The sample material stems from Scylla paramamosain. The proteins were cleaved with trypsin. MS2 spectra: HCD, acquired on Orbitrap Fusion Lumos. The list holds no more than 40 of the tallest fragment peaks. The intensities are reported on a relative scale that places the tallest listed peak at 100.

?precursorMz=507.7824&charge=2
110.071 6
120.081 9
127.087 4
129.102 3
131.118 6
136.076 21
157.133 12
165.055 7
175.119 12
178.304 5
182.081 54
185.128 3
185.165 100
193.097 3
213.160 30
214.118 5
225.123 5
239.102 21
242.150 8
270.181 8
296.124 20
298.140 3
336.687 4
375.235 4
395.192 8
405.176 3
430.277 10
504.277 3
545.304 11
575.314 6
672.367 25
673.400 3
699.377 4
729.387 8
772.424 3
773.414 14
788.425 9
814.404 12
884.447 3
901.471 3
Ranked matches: {"LQTPAELSR": 0.99}
Molecular formula: C43H75N13O15; Calculated mass: 1013.5506 Da; Matched intensity: 18%; Cleavages seen: 7 of 8; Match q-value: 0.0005; Neutral mass: 1013.550 Da; Specificity: one end was not made by the enzyme; Stretches of unproven order: L7-S8
Assignments:
110.071 6 "n/a"
120.081 9 "n/a"
127.087 4 "n/a"
129.102 3 "n/a"
131.118 6 "n/a"
136.076 21 "n/a"
157.133 12 "n/a"
165.055 7 "n/a"
175.119 12 "y1"
178.304 5 "n/a"
182.081 54 "n/a"
185.128 3 "n/a"
185.165 100 "n/a"
193.097 3 "n/a"
213.160 30 "n/a"
214.118 5 "n/a"
225.123 5 "b2-NH3"
239.102 21 "n/a"
242.150 8 "b2"
270.181 8 "n/a"
296.124 20 "n/a"
298.140 3 "n/a"
336.687 4 "y6^2"
375.235 4 "y3"
395.192 8 "n/a"
405.176 3 "n/a"
430.277 10 "n/a"
504.277 3 "y4"
545.304 11 "n/a"
575.314 6 "y5"
672.367 25 "y6"
673.400 3 "n/a"
699.377 4 "n/a"
729.387 8 "n/a"
772.424 3 "n/a"
773.414 14 "y7"
788.425 9 "n/a"
814.404 12 "n/a"
884.447 3 "y8-NH3"
901.471 3 "y8"